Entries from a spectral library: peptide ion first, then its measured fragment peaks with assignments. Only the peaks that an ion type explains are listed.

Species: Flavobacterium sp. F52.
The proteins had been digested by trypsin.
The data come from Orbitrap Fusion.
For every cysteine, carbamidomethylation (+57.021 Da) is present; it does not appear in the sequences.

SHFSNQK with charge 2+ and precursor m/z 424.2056
225.100 90 b2
285.132 19 int(HF)
349.153 36 int(FSN)
354.152 21 b3-18
372.169 212 b3
380.689 231 y6(2+)
389.213 100 y3
415.200 43 precursor-18(2+)
441.185 32 b4-18
459.201 75 b4
476.245 229 y4
477.205 41 int(FSNQ)
555.235 63 b5-18
573.245 116 b5
605.307 36 y5-18
606.288 142 y5-17
623.312 999 y5
673.302 18 a6
684.270 68 b6-17
701.300 32 b6
Reliability: 99%

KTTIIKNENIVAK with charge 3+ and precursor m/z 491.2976
317.221 204 y3
416.285 123 a4
426.272 182 b4-18
427.256 152 b4-17
444.278 348 b4
458.263 237 y8(2+)
471.219 233 int(NENI)
485.292 111 precursor-18(3+)
485.624 621 precursor-17(3+)
513.282 258 b9-17(2+)
514.808 461 y9(2+)
521.796 336 b9(2+)
529.371 168 a5
544.342 309 y5
557.362 342 b5
569.826 142 b10-17(2+)
571.347 328 y10(2+)
578.339 126 b10(2+)
621.872 427 y11(2+)
622.374 460 y11(2+) iso1
655.382 132 y6-18
663.394 137 b12(2+)
663.885 260 y12-17(2+)
664.389 303 y12-17(2+) iso1
672.398 999 y12(2+)
787.428 957 y7
915.526 627 y8
1028.610 186 y9
Reliability: 99%

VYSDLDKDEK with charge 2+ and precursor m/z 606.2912
235.145 148 a2
276.154 56 y2
316.152 32 int(SDL)
350.171 72 b3
373.173 49 y3-18
431.704 41 y7(2+)
465.193 34 b4
475.225 214 y8(2+)
519.277 92 y4
556.758 365 y9(2+)
597.290 57 precursor-18(2+)
616.295 38 y5-18
634.297 117 y5
693.309 52 b6
729.379 41 y6-18
747.389 184 y6
862.412 125 y7
931.431 53 y8-18
936.428 78 b8
949.440 999 y8
1112.515 124 y9
Reliability: 99%

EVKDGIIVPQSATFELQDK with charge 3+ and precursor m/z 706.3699
243.135 25 y4-18(2+)
390.202 46 y3
414.235 29 int(KDGI)
418.743 27 b8-18(2+)
503.276 27 y4
623.309 118 y11-18(2+)
623.801 160 y11-17(2+)
632.312 999 y11(2+)
642.343 178 b6
681.847 52 y12(2+)
700.380 26 precursor-18(3+)
700.693 66 precursor-17(3+)
737.416 93 b7-18
755.430 194 b7
779.394 107 y6
823.438 58 y15(2+)
823.940 68 y15(2+) iso1
836.484 97 b8-18
854.495 449 b8
880.452 150 y7
951.479 33 y8
1038.507 95 y9
1263.618 49 y11
Reliability: 98%